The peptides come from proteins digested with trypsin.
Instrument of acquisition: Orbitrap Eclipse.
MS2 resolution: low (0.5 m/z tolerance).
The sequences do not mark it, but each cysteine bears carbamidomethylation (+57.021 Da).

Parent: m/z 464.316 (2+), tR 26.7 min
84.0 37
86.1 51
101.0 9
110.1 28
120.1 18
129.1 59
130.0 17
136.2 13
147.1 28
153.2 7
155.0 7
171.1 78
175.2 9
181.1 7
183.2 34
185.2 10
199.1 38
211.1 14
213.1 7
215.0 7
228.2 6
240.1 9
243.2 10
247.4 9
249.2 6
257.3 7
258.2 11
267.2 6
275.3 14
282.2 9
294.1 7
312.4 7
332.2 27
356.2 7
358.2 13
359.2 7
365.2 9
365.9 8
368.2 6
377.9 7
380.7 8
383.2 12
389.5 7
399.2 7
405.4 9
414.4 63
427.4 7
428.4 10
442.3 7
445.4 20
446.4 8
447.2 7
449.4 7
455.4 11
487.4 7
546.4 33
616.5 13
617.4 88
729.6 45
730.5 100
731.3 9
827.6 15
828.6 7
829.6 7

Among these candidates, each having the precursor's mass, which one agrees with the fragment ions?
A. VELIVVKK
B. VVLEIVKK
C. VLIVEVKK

Answer: B
Ion types: b and y; matched: 6 for A, 10 for B and 6 for C.

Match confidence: 99%
Peak annotations: 86.1 (immonium L/I), 129.1 (y(1)-H2O), 147.1 (y(1)), 171.1 (a(2)), 181.1 (b(2)-H2O), 199.1 (b(2)), 257.3 (y(2)-H2O), 258.2 (y(2)-NH3), 275.3 (y(2)), 294.1 (b(3)-H2O), 312.4 (b(3)), 455.4 (precursor-H2O^2), 487.4 (y(4)), 616.5 (y(5)), 729.6 (y(6))